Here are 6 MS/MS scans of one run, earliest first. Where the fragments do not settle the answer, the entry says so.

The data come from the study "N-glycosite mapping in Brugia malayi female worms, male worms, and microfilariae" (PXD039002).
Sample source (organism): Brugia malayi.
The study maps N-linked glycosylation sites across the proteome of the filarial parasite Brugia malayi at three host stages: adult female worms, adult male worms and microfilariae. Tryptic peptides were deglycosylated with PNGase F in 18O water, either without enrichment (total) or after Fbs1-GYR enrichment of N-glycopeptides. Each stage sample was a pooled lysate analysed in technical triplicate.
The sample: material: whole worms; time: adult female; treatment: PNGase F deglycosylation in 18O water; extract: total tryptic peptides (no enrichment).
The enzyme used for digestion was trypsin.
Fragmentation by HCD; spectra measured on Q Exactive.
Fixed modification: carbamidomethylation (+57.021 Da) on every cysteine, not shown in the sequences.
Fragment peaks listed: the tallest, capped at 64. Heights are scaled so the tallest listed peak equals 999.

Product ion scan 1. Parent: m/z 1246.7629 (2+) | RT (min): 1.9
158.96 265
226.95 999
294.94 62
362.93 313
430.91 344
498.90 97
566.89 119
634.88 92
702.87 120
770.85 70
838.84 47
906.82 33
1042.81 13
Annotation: no assignments
Assignment: none found

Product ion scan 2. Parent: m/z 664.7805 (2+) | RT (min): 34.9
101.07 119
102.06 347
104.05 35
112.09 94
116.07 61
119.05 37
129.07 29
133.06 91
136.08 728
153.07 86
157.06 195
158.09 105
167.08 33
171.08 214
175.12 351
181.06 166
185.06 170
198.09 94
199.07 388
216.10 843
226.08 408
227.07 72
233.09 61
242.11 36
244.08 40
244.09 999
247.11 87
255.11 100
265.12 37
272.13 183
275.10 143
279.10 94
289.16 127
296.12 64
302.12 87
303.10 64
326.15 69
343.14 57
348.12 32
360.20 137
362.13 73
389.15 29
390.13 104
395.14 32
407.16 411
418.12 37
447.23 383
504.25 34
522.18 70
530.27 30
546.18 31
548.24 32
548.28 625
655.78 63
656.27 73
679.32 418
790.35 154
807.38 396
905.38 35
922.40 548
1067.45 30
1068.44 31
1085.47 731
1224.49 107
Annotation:
175.12  y1
289.16  y2
360.20  y3
447.23  y4
548.28  y5
679.32  y6
807.38  y7
922.40  y8
1085.47  y9
244.09  b2
407.16  b3
522.18  b4
158.09  y1-NH3
272.13  y2-NH3
530.27  y5-H2O
790.35  y7-NH3
905.38  y8-NH3
1067.45  y9-H2O
1068.44  y9-NH3
226.08  b2-H2O
227.07  b2-NH3
389.15  b3-H2O
390.13  b3-NH3
216.10  a2
655.78  parent-H2O++
656.27  parent-NH3++
233.09  internal MT
279.10  internal YD
101.07  immonium Q
102.06  immonium E
104.05  immonium M
112.09  immonium R-NH3
136.08  immonium Y
Assignment: NEYDQMTSANR
Conf.: 99%
Other possibilities: none
Modified residues: none
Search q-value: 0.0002

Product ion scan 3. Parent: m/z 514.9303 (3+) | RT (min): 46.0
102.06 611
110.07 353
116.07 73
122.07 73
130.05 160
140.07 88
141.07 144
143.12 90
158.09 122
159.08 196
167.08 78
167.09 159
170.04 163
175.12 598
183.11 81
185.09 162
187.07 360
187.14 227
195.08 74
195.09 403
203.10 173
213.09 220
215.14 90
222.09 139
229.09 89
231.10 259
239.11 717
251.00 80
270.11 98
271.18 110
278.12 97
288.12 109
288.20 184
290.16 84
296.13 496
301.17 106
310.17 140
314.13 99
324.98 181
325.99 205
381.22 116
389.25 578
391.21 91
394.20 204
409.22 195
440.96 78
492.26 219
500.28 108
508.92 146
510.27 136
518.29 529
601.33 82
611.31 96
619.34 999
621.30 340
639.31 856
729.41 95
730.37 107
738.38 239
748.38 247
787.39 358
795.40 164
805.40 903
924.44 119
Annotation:
175.12  y1
288.20  y2
389.25  y3
518.29  y4
619.34  y5
310.17  y5++
748.38  y6
805.40  y7
239.11  b2
296.13  b3
409.22  b4
510.27  b5
639.31  b6
738.38  b7
795.40  b8
924.44  b9
158.09  y1-NH3
271.18  y2-NH3
500.28  y4-H2O
601.33  y5-H2O
301.17  y5-H2O++
730.37  y6-H2O
787.39  y7-H2O
394.20  y7-H2O++
278.12  b3-H2O
391.21  b4-H2O
492.26  b5-H2O
621.30  b6-H2O
381.22  a4
611.31  a6
508.92  parent-H2O+++
159.08  internal GE-CO
167.09  internal HG-CO
187.07  internal GE
187.14  internal LT-CO
195.09  internal HG
203.10  internal TE-CO
213.09  internal TE-H2O
215.14  internal LT
231.10  internal TE
270.11  internal GET-H2O
288.12  internal GET
102.06  immonium E
110.07  immonium H
Assignment: THGLTEVGETETIR
Conf.: 99%
Other possibilities: none
Modified residues: none
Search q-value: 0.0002

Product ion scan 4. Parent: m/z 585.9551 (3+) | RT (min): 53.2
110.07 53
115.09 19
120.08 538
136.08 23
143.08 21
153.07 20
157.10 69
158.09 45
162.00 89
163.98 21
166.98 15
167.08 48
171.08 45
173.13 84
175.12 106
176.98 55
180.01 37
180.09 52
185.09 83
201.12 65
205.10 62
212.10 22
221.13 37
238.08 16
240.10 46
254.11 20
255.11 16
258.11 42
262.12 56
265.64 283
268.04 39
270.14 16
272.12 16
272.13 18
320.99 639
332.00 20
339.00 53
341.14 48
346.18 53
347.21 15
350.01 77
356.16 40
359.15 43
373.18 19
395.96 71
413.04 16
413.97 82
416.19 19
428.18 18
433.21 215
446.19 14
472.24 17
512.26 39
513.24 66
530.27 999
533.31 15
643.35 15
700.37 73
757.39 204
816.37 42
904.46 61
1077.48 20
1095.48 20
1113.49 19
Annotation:
175.12  y1
346.18  y3
433.21  y4
530.27  y5
265.64  y5++
643.35  y6
700.37  y7
757.39  y8
904.46  y9
201.12  b2
158.09  y1-NH3
272.13  y2-NH3
416.19  y4-NH3
512.26  y5-H2O
513.24  y5-NH3
270.14  b3-H2O
472.24  b5-H2O
1095.48  b12-H2O
173.13  a2
157.10  internal PS-CO
167.08  internal PS-H2O
185.09  internal PS
205.10  internal FG
262.12  internal FGG
356.16  internal PSGN
120.08  immonium F
Assignment: ISSTTSSSTFGGLPSGNR
Conf.: 99%
Other possibilities: none
Modified residues: none
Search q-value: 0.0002

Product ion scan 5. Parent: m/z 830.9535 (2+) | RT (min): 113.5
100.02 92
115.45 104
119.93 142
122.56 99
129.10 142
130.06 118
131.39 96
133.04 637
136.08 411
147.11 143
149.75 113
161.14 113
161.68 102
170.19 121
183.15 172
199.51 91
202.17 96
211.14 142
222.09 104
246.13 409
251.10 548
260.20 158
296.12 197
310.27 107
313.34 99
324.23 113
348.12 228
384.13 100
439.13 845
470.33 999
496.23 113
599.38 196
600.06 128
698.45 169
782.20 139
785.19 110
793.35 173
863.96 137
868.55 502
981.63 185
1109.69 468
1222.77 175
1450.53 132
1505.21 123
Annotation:
147.11  y1
260.20  y2
470.33  y4
599.38  y5
698.45  y6
868.55  y8
981.63  y9
1109.69  y10
1222.77  y11
439.13  b3
793.35  b6
129.10  y1-H2O
251.10  a2
183.15  internal PL-CO
211.14  internal PL
324.23  internal PLL
133.04  immonium C(cam)
136.08  immonium Y
Assignment: DYCIQLGIVEPLLK
Conf.: 99%
Other possibilities: none
Modified residues: only the fixed ones
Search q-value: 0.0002

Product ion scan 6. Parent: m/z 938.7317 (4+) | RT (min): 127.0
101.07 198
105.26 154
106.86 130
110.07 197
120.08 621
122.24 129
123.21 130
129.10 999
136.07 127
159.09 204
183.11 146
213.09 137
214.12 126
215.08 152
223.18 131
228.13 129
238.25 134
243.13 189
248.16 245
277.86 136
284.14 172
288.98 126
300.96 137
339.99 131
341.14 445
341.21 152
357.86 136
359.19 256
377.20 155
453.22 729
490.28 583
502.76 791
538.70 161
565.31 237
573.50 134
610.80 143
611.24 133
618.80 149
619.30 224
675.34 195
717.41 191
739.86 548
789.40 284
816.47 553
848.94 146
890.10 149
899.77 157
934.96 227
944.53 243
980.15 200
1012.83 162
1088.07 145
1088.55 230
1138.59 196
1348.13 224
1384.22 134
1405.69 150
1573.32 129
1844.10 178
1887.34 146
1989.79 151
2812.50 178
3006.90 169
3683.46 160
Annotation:
248.16  y2
377.20  y3
490.28  y4
717.41  y6
816.47  y7
944.53  y8
565.31  b5
453.22  b8++
502.76  b9++
618.80  b11++
675.34  b12++
739.86  b13++
789.40  b14++
1348.13  b22++
129.10  y1-H2O
359.19  y3-H2O
213.09  internal PD
214.12  internal VN
228.13  internal QV
243.13  internal LE
284.14  internal PW
341.14  internal PDQ
341.21  internal LQV
101.07  immonium Q
110.07  immonium H
120.08  immonium F
159.09  immonium W
619.30  b11++ isotope
Assignment: KLEGHPDQVMTLEVWEKPWEDFLQVNILETK
Conf.: 90%
Other possibilities: none
Modified residues: none
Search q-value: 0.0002